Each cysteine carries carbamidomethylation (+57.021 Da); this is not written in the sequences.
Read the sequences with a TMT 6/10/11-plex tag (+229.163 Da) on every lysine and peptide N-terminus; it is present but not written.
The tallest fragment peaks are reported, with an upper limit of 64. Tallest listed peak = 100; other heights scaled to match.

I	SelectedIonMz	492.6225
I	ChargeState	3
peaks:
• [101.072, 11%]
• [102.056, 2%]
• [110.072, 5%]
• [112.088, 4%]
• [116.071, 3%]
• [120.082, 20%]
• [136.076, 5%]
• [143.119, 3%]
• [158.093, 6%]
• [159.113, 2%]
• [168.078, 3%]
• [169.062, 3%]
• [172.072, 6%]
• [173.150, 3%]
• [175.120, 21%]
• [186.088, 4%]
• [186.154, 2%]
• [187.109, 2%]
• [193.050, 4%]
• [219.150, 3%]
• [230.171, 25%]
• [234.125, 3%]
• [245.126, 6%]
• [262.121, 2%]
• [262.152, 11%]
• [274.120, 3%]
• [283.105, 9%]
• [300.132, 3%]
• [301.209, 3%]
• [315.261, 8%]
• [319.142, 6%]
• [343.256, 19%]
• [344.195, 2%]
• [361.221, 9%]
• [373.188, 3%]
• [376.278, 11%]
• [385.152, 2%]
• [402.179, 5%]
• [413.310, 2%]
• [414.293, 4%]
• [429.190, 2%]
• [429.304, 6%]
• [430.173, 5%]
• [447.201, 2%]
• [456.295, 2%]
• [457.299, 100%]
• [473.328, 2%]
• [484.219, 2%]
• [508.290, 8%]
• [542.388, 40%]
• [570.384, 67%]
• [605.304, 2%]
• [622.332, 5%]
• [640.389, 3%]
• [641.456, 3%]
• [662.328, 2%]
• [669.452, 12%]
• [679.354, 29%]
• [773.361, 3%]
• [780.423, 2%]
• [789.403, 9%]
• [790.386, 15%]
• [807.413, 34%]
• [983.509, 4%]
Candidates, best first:
1) INIVQGNFVSR, 99%
Modified residues: only the fixed ones
Molecular formula: C63[13C]4H111N18[15N]O18
Precursor error: -0.2 ppm
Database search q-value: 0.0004
Protein match: Outer membrane protein assembly factor BamE (bamE, Q0K704)
Protein positions: 46-56
Organism: Cupriavidus necator
Observed mass: 1474.846 Da
Order not fixed by the main ion series: none
Fragment ions:
175.120 y1
262.152 y2
361.221 y3
508.290 y4
622.332 y5
679.354 y6
807.413 y7
343.256 b1
457.299 b2
570.384 b3
669.452 b4
158.093 y1-17
245.126 y2-17
344.195 y3-17
605.304 y5-17
662.328 y6-17
789.403 y7-18
790.386 y7-17
315.261 a1
429.304 a2
542.388 a3
641.456 a4
159.113 int. VS-28
172.072 int. GN
186.088 int. QG
187.109 int. VS
234.125 int. NF-28
262.121 int. NF
300.132 int. QGN
319.142 int. GNF
447.201 int. QGNF
101.072 immonium Q
112.088 immonium R-17
120.082 immonium F
230.171 intact tag

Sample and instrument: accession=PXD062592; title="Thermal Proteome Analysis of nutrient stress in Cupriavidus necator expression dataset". The sample comes from Cupriavidus necator H16. Sample details: strain: H16; material: cells. Enzymatic digestion was performed using trypsin. The instrument in this experiment was Q Exactive. Fragment peaks have been charge-reduced to 1+ wherever their charge could be determined.